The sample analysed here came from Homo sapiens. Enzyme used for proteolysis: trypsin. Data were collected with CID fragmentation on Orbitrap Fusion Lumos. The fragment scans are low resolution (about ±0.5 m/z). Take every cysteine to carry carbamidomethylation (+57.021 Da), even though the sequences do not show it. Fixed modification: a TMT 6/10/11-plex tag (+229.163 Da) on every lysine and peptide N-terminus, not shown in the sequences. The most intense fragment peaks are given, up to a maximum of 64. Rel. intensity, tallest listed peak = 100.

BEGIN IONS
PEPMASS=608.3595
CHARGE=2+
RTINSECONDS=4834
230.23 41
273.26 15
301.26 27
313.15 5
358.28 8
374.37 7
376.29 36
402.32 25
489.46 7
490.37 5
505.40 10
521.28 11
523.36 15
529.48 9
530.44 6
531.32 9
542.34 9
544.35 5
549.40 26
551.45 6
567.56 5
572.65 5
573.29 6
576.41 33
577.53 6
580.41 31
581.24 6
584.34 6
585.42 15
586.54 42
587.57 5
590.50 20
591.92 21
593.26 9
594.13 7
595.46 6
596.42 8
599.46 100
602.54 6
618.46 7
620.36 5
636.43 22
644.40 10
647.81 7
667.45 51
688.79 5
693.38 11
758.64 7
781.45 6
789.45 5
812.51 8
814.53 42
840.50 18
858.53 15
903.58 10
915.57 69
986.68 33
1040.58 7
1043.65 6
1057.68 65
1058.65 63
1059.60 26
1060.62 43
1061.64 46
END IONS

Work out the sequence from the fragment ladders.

Neutral mass 1214.704 Da (precursor m/z 608.3595, 2+).

y series from the C-terminal end, starting value H2O + H+ (19.018):
y1 376.29: +357.27 = K(+229.16)
y2 523.36: +147.07 = F
y3 580.41: +57.05 = G
y4 667.45: +87.04 = S
y5 814.53: +147.08 = F
y6 915.57: +101.04 = T
Remaining mass between the last y ion and MH+: 300.14 = A with the terminal +229.16

Here is the b series, read from the N-terminus and starting from a proton (1.007):
b1 301.26: +300.25 = A with the terminal +229.16
b2 402.32: +101.06 = T
b3 549.40: +147.08 = F
b4 636.43: +87.03 = S
b5 693.38: +56.95 = G
b6 840.50: +147.12 = F
The gap from the last b ion to the whole peptide (MH+, less water) is 357.20, which corresponds to K(+229.16)

Answer: the peptide is ATFSGFK, with calculated mass 1214.707 Da.

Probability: 99%
Ions assigned:
* 273.26 = a1
* 301.26 = b1
* 358.28 = y1-H2O
* 374.37 = a2
* 376.29 = y1
* 402.32 = b2
* 505.40 = y2-H2O
* 521.28 = a3
* 523.36 = y2
* 531.32 = b3-H2O
* 549.40 = b3
* 580.41 = y3
* 581.24 = y3 M+1
* 599.46 = p-H2O(2+)
* 618.46 = b4-H2O
* 636.43 = b4
* 667.45 = y4
* 693.38 = b5
* 812.51 = a6
* 814.53 = y5
* 840.50 = b6
* 915.57 = y6